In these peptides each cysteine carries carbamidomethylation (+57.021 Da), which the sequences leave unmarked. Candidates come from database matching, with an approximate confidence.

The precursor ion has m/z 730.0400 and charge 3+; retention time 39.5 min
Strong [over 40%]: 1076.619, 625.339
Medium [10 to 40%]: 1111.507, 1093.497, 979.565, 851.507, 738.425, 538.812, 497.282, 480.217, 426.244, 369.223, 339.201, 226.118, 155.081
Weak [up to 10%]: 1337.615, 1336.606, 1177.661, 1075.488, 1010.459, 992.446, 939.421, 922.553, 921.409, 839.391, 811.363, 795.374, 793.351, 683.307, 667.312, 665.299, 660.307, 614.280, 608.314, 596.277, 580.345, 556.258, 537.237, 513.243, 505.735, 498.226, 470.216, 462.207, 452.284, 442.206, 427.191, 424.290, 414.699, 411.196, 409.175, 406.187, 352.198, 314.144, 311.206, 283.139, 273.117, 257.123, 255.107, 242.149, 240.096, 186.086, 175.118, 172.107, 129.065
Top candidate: AGSGPGAGQQQATPGALLQAGPPR as its M+1 isotope
P(correct): 90%
Also possible: nothing close
PTMs: none
Calculated monoisotopic mass: 2186.1192 Da
Bonds covered: 17 of 23
Source protein: U5 small nuclear ribonucleoprotein 40 kDa protein (SNRNP40, Q96DI7)
Protein's organism: Homo sapiens
Observed mass: 2187.098 Da (M+1 peak)
Order not fixed by the main ion series: A1-G2, S3-G4, P5-G6, G8-Q9, G15-A16
Fragment annotation:
175.118,y1+
369.223,y3+
426.244,y4+
497.282,y5+
625.339,y6+
738.425,y7+
851.507,y8+
979.565,y10+
1076.619,y11+
538.812,y11++
1177.661,y12+
129.065,b2+
273.117,b4+
427.191,b6+
498.226,b7+
683.307,b9+
811.363,b10+
939.421,b11+
1010.459,b12+
1111.507,b13+
1336.606,b16+
352.198,y3-NH3+
608.314,y6-NH3+
255.107,b4-H2O+
480.217,b7-H2O+
537.237,b8-H2O+
665.299,b9-H2O+
793.351,b10-H2O+
921.409,b11-H2O+
992.446,b12-H2O+
1093.497,b13-H2O+
155.081,GP internal
186.086,GQ internal
226.118,PGA internal
242.149,LQ internal
257.123,QQ internal
283.139,GPGA internal
314.144,GQQ internal
339.201,PGAL internal
411.196,PGAGQ internal
442.206,GQQQ internal
452.284,PGALL internal
580.345,PGALLQ internal
1337.615,b16+ 13C

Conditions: The biological material was derived from Homo sapiens. The fragmentation method was HCD.